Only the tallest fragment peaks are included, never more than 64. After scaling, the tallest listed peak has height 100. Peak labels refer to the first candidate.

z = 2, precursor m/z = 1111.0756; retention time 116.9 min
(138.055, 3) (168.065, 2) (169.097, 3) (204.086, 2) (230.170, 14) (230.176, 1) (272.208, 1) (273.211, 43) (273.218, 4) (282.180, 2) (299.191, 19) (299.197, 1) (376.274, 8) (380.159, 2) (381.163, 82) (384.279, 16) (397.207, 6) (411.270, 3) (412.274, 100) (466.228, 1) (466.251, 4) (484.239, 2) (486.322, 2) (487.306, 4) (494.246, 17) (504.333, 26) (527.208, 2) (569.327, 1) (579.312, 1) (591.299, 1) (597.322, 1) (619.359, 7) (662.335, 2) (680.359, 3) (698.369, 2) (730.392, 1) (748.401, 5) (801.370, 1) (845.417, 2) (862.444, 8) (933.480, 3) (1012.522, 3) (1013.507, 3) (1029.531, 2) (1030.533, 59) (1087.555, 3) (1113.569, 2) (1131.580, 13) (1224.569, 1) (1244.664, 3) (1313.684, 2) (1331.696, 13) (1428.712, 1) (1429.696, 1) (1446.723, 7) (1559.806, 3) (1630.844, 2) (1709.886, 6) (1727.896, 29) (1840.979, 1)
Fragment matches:
ion	m/z
y1+ +K[TMT6plex]	376.274
y2+ +Q	504.333
y3+ +D	619.359
y4+ +E	748.401
y5+ +N	862.444
y6+ +A	933.480
y7+ +P	1030.533
y8+ +T	1131.580
y9+ +L	1244.664
y10+ +S	1331.696
y11+ +D	1446.723
y12+ +L	1559.806
y13+ +A	1630.844
y14+ +P	1727.896
y15+ +I	1840.979
b1+ +[TMT6plex]-C[Trioxidation]	381.163
b2+ +I	494.246
b3+ +P	591.299
b4+ +A	662.335
y2-H2O+	486.322
y2-NH3+	487.306
y4-H2O+	730.392
y5-NH3+	845.417
y7-H2O+	1012.522
y7-NH3+	1013.507
y8-H2O+	1113.569
y10-H2O+	1313.684
y11-H2O+	1428.712
y11-NH3+	1429.696
y14-H2O+	1709.886
a2+	466.251
internal PA	169.097
internal IPA	282.180
internal PALD	397.207
internal PALDS	484.239
internal PANED	527.208
internal PALDSL	597.322
intact tag	230.170
Peptide call: [TMT6plex]-C[Trioxidation]IPALDSLTPANEDQK[TMT6plex]
How sure: high, 90%
Modified residues: a TMT 6/10/11-plex tag on the N-terminus, trioxidation on C1 and a TMT 6/10/11-plex tag on K16
Molecular formula: C88[13C]8H159N21[15N]2O34S
Calculated monoisotopic mass: 2220.1350 Da
Precursor mass error: +0.8 ppm
Explained intensity: 62%
Bond coverage: 15 of 15
From protein: 60 kDa heat shock protein, mitochondrial (HSPD1, P10809)
Residues: 447-462
Order not fixed by the main ion series: none

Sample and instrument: Sample source (organism): Homo sapiens. Digestion of the proteins employed trypsin. These are HCD spectra acquired on Q Exactive Plus.